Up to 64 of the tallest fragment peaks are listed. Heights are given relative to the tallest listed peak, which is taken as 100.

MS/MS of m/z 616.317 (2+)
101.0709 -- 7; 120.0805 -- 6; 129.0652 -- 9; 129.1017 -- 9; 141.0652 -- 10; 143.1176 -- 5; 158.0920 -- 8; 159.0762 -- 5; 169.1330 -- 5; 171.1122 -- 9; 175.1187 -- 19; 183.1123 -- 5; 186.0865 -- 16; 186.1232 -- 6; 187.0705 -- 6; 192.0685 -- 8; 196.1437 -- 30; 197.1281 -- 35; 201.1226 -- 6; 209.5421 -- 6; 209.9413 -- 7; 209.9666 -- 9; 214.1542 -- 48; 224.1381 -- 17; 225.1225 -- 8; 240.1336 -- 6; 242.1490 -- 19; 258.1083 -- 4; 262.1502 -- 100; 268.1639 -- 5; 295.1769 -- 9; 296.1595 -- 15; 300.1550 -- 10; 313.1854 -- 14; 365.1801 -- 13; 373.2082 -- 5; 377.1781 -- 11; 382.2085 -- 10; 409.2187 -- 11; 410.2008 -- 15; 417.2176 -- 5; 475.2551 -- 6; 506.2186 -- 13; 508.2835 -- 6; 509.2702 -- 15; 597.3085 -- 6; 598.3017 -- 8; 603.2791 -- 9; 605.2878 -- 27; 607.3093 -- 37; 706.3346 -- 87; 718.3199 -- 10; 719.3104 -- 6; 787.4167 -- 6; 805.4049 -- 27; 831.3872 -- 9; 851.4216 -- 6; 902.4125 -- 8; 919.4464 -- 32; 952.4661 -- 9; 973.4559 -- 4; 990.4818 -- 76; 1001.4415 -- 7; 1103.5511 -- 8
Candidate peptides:
- QLANVTVEDSR: 0.99
Modified residues: none
Theoretical neutral mass: 1230.6204 Da
Bond coverage: 9 of 10
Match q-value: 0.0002
Order not shown by the fragments: Q1-L2
Interpreted peaks: 175.12 = y1; 262.15 = y2; 377.18 = y3; 506.22 = y4; 605.29 = y5; 706.33 = y6; 805.40 = y7; 919.45 = y8; 990.48 = y9; 242.15 = b2; 313.19 = b3; 158.09 = y1-NH3; 902.41 = y8-NH3; 973.46 = y9-NH3; 224.14 = b2-H2O; 225.12 = b2-NH3; 295.18 = b3-H2O; 296.16 = b3-NH3; 409.22 = b4-H2O; 410.20 = b4-NH3; 508.28 = b5-H2O; 509.27 = b5-NH3; 952.47 = b9-H2O; 101.07 = a1; 214.15 = a2; 607.31 = prec-H2O^2; 183.11 = int VT-H2O; 186.09 = int AN; 201.12 = int VT

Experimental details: Enzyme used for proteolysis: trypsin. Mass spectrometer used: Q Exactive HF.